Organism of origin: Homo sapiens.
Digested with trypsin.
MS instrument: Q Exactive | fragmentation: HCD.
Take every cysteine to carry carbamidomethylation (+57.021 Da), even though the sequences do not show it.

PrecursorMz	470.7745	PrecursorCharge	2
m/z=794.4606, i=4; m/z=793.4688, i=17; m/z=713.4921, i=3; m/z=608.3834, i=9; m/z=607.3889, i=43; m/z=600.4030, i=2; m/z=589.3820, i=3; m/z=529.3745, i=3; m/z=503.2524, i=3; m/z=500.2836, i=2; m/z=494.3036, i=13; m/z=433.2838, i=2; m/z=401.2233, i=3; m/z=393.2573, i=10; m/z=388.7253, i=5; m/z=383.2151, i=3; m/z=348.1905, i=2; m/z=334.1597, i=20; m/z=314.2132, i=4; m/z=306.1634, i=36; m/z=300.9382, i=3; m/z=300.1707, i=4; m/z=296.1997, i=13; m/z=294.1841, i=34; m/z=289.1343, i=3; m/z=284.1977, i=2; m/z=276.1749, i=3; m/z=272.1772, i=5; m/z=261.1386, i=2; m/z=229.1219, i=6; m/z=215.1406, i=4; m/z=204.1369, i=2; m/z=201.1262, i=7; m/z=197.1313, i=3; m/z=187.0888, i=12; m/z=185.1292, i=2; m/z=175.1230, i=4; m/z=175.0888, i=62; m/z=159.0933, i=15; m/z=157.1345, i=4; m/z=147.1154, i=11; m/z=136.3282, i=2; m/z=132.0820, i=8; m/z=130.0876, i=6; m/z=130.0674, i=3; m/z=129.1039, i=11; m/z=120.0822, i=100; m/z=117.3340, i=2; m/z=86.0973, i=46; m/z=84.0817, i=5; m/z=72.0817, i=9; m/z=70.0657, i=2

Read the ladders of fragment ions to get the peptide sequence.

Precursor (2+) at m/z 470.7745: neutral mass 939.534 Da.

For the y series, read from the C-terminus and start from water plus a proton (19.018):
y1 147.1154: +128.0976 = K
y2 294.1841: +147.0687 = F
y3 393.2573: +99.0732 = V
y4 494.3036: +101.0463 = T
y5 607.3889: +113.0853 = L/I
y6 793.4688: +186.0799 = W
From the last y ion up to MH+: 147.07 = F

The spectrum is assigned to FWLTVFK, calculated mass 939.522 Da. Caveat: nothing in these steps tells L from I.

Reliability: 99%
Interpreted peaks: [(72.0817, "imm. V"), (84.0817, "imm. K-NH3"), (86.0973, "imm. L/I"), (120.0822, "imm. F"), (129.1039, "y1-H2O"), (130.0876, "y1-NH3"), (147.1154, "y1"), (159.0933, "imm. W"), (197.1313, "int LT-H2O"), (201.1262, "int TV"), (215.1406, "int LT"), (276.1749, "y2-H2O"), (294.1841, "y2"), (296.1997, "int LTV-H2O"), (306.1634, "a2"), (314.2132, "int LTV"), (334.1597, "b2"), (383.2151, "int WLT-H2O"), (388.7253, "y6-NH3++"), (393.2573, "y3"), (401.2233, "int WLT"), (494.3036, "y4"), (589.3820, "y5-H2O"), (607.3889, "y5"), (793.4688, "y6")]